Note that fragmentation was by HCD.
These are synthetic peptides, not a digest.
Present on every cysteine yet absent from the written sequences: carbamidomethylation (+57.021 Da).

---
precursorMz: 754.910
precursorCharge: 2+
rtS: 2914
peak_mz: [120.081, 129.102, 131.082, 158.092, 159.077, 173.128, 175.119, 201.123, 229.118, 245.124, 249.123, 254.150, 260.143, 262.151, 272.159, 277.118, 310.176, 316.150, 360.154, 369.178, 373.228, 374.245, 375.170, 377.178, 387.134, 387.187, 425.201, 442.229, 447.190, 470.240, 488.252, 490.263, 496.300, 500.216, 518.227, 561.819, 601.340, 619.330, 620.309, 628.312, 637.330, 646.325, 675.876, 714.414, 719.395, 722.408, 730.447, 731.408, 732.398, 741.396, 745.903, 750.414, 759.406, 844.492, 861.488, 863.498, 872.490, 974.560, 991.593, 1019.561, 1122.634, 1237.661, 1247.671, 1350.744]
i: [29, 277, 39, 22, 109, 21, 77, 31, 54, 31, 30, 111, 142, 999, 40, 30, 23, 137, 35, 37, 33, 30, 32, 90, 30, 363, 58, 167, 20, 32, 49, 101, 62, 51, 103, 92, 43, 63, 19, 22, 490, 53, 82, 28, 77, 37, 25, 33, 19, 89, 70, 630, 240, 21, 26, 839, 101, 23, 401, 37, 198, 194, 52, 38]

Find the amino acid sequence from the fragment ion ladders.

Precursor m/z 754.910, charge 2+, neutral mass 1507.805 Da.

Reading from the C-terminal end, the y series starts at water plus a proton (19.018):
y1 175.119: +156.101 = R
y2 262.151: +87.032 = S
y3 377.178: +115.027 = D
y4 490.263: +113.085 = L/I
y5 637.330: +147.067 = F
y6 750.414: +113.084 = L/I
y7 863.498: +113.084 = L/I
y8 991.593: +128.095 = K
y9 1122.634: +131.041 = M
y10 1237.661: +115.027 = D
y11 1350.744: +113.083 = L/I
Between the last y ion and the whole peptide (MH+): 158.07 = a gap consistent with A + S, or G + T

From the N-terminus, the b series, with one proton (1.007) as its origin:
b2 159.077: +158.070 = a gap consistent with A + S, or G + T
b3 272.159: +113.082 = L/I
b4 387.187: +115.028 = D
b5 518.227: +131.040 = M
b6 646.325: +128.098 = K
b7 759.406: +113.081 = L/I
b8 872.490: +113.084 = L/I
b9 1019.561: +147.071 = F
b11 1247.671: +228.110 = a gap consistent with D + L/I, or E + V, or M + P
From the last b ion to the whole peptide (MH+ - H2O): 243.13 = a gap consistent with D + K, or R + S

These singly charged ions give only part of the sequence: {158.070}LDMKLLFLDSR. L = Leu or Ile.

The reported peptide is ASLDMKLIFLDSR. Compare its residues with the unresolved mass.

- AS: calculated 158.069, observed 158.070
Calculated mass 1507.807 Da; observed 1507.805 Da.

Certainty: secure, 99%
Assignments: immonium F (120.081); a2 (131.082); y1-NH3 (158.092); b2 (159.077); internal SL-CO (173.128); y1 (175.119); internal SL (201.123); internal LD (229.118); y2-NH3 (245.124); b3-H2O (254.150); internal MK (260.143); y2 (262.151); b3 (272.159); internal SLD (316.150); y3-NH3 (360.154); b4-H2O (369.178); internal MKL (373.228); internal LIF (374.245); internal DMK (375.170); y3 (377.178); b4 (387.187); internal SLDM (447.190); internal LDMK (488.252); y4 (490.263); y8++ (496.300); b5-H2O (500.216); b5 (518.227); y9++ (561.819); y10++ (619.330); y5-NH3 (620.309); b6-H2O (628.312); y5 (637.330); b6 (646.325); y11++ (675.876); y12++ (719.395); a7 (731.408); y6-H2O (732.398); b7-H2O (741.396); p-H2O++ (745.903); y6 (750.414); b7 (759.406); a8 (844.492); y7 (863.498); b8 (872.490); y8-NH3 (974.560); y8 (991.593); b9 (1019.561); y9 (1122.634); y10 (1237.661); b11 (1247.671); y11 (1350.744)